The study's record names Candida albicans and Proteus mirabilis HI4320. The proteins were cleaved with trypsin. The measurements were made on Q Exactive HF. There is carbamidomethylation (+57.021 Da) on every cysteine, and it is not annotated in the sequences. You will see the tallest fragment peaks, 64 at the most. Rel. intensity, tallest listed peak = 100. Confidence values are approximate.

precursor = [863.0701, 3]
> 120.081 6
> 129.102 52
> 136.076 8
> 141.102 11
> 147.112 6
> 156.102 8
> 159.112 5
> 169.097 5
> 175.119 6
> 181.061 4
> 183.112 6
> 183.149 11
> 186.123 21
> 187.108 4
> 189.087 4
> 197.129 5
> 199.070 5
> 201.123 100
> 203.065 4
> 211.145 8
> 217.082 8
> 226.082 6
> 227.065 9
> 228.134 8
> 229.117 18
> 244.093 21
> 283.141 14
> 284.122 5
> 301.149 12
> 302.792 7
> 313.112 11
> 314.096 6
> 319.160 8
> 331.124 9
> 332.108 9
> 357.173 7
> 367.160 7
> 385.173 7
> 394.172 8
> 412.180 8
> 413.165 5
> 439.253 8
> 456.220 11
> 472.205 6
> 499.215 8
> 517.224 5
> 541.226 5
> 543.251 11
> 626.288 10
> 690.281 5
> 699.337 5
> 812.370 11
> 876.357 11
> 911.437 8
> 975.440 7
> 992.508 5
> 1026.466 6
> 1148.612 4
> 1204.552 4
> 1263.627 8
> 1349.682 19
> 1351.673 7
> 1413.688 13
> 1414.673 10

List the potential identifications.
{"DIQDSVSEDGKPLLDVWM[Oxidation]SHGDK": 0.99}

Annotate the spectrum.
129.102 y_1-H2O | 147.112 y_1 | 201.123 a_2 | 229.117 b_2 | 301.149 y_3-H2O | 313.112 QDS-H2O internal | 314.096 SED-H2O internal | 319.160 y_3 | 331.124 QDS internal | 332.108 SED internal | 357.173 b_3 | 439.253 PLLD internal | 456.220 y_4 | 472.205 b_4 | 541.226 b_5-H2O | 543.251 y_5 | 626.288 y_6-CH4SO | 690.281 y_6 | 812.370 y_7-CH4SO | 876.357 y_7 | 911.437 y_8-CH4SO | 975.440 y_8 | 1026.466 y_9-CH4SO | 1349.682 y_12-CH4SO | 1413.688 y_12

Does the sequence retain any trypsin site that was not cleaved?
Missed cleavages: none.

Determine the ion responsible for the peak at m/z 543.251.
That's y_5 at m/z 543.251, in other words the last 5 residues (SHGDK), charge 1+.

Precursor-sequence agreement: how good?
theoretical_mz=863.0709; error=-0.9 ppm.